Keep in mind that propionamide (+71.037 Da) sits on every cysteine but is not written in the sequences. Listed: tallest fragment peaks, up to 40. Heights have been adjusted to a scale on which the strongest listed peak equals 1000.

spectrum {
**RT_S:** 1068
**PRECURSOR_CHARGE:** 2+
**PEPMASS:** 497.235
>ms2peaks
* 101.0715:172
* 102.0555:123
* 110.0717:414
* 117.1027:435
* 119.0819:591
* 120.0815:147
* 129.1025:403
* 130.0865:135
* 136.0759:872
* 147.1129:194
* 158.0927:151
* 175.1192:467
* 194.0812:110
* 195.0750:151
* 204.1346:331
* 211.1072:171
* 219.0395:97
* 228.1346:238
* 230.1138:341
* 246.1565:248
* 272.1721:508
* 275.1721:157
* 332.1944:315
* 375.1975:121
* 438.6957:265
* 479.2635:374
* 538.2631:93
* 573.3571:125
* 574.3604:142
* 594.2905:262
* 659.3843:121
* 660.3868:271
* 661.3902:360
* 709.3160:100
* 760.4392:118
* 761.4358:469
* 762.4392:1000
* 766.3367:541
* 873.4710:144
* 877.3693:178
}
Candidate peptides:
1) VQGN[Deamidated]DFGAGK (99%)
Backbone bonds with an ion: 8 of 9
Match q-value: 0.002
What each peak is: [(101.0715, "immonium Q"), (120.0815, "immonium F"), (129.1025, "y1-H2O"), (130.0865, "y1-NH3"), (147.1129, "y1"), (204.1346, "y2"), (211.1072, "b2-NH3"), (228.1346, "b2"), (275.1721, "y3"), (332.1944, "y4"), (438.6957, "y9-H2O++"), (479.2635, "y5"), (594.2905, "y6"), (709.3160, "y7"), (766.3367, "y8"), (877.3693, "y9-NH3")]

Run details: Peptides were produced with trypsin as the protease. Source instrument: Q Exactive.